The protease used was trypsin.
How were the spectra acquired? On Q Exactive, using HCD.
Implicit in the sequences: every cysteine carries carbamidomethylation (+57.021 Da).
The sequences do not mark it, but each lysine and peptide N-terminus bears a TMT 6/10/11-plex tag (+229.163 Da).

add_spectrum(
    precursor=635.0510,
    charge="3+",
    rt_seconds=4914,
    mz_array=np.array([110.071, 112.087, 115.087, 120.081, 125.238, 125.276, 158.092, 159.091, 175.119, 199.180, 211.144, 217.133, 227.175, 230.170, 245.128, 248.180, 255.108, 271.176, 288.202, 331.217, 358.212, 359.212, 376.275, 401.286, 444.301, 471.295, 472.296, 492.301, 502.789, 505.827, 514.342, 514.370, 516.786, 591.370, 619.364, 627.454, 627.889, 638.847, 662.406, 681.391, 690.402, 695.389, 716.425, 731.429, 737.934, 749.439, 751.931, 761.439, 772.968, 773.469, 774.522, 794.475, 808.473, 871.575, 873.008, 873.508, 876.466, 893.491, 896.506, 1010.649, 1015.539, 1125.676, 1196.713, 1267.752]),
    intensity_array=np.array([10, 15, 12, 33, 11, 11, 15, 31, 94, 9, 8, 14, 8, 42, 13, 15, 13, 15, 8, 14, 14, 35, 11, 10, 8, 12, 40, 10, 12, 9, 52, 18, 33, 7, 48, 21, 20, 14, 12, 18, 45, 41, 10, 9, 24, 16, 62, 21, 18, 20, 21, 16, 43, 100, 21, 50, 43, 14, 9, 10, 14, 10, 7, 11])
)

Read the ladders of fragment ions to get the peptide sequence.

From precursor m/z 635.0510 and charge 3+, the neutral mass comes to 1902.131 Da.

y ions: C-terminus first, starting mass water plus a proton (19.018):
y1 175.119: +156.101 = R
y2 288.202: +113.083 = L/I
y3 401.286: +113.084 = L/I
y4 514.370: +113.084 = L/I
y5 627.454: +113.084 = L/I
y6 774.522: +147.068 = F
y7 871.575: +97.053 = P
Gap from the last y ion to MH+: 1031.56 = residues not identified by this step

The b ladder begins at 1.007 (a proton) and is read from the N-terminus:
b1 359.212: +358.205 = E with the terminal +229.16
b2 472.296: +113.084 = L/I
b3 619.364: +147.068 = F
b4 690.402: +71.038 = A
b5 761.439: +71.037 = A
b6 876.466: +115.027 = D

Across the two ladders, b 876.466 to the complement of y 871.575: 156.10 = R

Peptide matched to the spectrum: ELFAADRPFLLLIR, computed mass 1902.129 Da. The steps do not tell L from I, so the letters chosen there are not shown by the ladders.

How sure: confident
Fragment matches: imm R-17 112.09; imm F 120.08; y1-17 158.09; y1 175.12; int(LL-28) 199.18; int(PF-28) 217.13; int(LL) 227.18; tag ion 230.17; int(PF) 245.13; y2-17 271.18; y2 288.20; a1 331.22; int(PFL) 358.21; b1 359.21; y3 401.29; a2 444.30; int(PFLL) 471.30; b2 472.30; y8-17^2 505.83; y8^2 514.34; y4 514.37; b7^2 516.79; a3 591.37; b3 619.36; y5 627.45; b9^2 638.85; a4 662.41; b4 690.40; b10^2 695.39; y12^2 716.43; b11^2 751.93; b5 761.44; y13^2 772.97; y13^2 isotope 773.47; y6 774.52; b12^2 808.47; y7 871.58; b6 876.47; y8-17 1010.65; b7-17 1015.54; y9-17 1125.68; y10-17 1196.71; y11-17 1267.75